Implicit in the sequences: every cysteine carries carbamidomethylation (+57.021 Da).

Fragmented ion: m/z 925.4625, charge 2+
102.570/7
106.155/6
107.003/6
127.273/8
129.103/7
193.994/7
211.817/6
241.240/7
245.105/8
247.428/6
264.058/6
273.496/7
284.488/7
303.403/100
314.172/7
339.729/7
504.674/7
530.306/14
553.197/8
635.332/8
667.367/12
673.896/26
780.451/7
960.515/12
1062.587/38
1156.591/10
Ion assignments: 1062.587 (y10); 530.306 (y5); 667.367 (y6); 314.172 (b3); 780.451 (y7)
Match: AELEEDTPGQIHGIANR
Assignment confidence: 0.90
Mods: none
Elemental formula: C77H124N24O29
Theoretical neutral mass: 1848.8966 Da
Backbone bonds with an ion: 5 of 16
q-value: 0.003
Measured neutral mass: 1848.910 Da
Cleavage: one end was not made by the enzyme

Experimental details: The origin of the sample is Drosophila melanogaster. The protease used was trypsin. The fragments were produced by HCD.